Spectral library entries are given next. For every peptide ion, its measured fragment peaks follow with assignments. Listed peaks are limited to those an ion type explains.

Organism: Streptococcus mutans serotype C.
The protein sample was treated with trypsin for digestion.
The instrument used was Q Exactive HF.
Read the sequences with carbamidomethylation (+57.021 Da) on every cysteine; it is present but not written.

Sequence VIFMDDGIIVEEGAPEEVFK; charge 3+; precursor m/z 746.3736
185.165	56	a_2+
201.123	25	int(VE-CO)
213.160	36	b_2+
227.103	13	int(PE)
229.117	27	int(VE)
294.180	13	y_2+
356.146	51	int(PEE)
360.229	11	b_3+
374.697	8	y_6++
455.214	33	int(PEEV)
522.291	8	y_4+
748.385	100	y_6+
778.341	31	b_7+
819.424	22	y_7+
876.442	61	y_8+
891.425	26	b_8+
1005.490	35	y_9+
1134.526	28	y_10+
1233.587	12	y_11+
Confidence: 99%

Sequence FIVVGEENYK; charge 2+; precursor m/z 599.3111
84.045	7	imm E-H2O
84.081	13	imm K-NH3
86.097	59	imm L/I
102.055	3	imm E
120.081	66	imm F
129.102	21	y_1-H2O+
130.086	5	y_1-NH3+
136.076	33	imm Y
147.113	9	y_1+
157.097	3	int(VG)
171.149	15	int(VV-CO)
187.072	3	int(GE)
199.144	3	int(VV)
233.164	100	a_2+
244.092	6	int(EN)
256.167	2	int(VVG)
261.159	56	b_2+
286.141	2	int(VGE)
310.175	10	y_2+
360.227	15	b_3+
407.193	2	y_3-NH3+
424.220	10	y_3+
430.158	2	int(GEEN)
535.250	3	y_4-H2O+
536.235	2	y_4-NH3+
553.264	10	y_4+
682.302	5	y_5+
739.326	45	y_6+
821.367	3	y_7-NH3+
838.390	33	y_7+
937.460	43	y_8+
1034.475	2	b_9-NH3+
1050.533	2	y_9+
Confidence: 99%

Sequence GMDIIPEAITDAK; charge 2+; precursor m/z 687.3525
104.053	9	imm M
129.102	14	y_1-H2O+
130.086	6	y_1-NH3+
147.112	7	y_1+
161.074	13	a_2+
189.069	16	b_2+
201.123	23	y_2-NH3+
218.150	7	y_2+
227.102	8	int(PE)
229.117	13	int(DI)
247.075	2	int(MD)
298.139	19	int(PEA)
304.096	68	b_3+
333.177	4	y_3+
389.185	33	a_4+
411.223	10	int(IPEA)
417.180	27	b_4+
434.223	19	y_4+
512.271	2	int(PEAIT)
547.308	5	y_5+
618.341	11	y_6+
627.297	9	int(PEAITD)
747.385	2	y_7+
826.424	5	y_8-H2O+
844.440	100	y_8+
957.527	17	y_9+
Confidence: 99%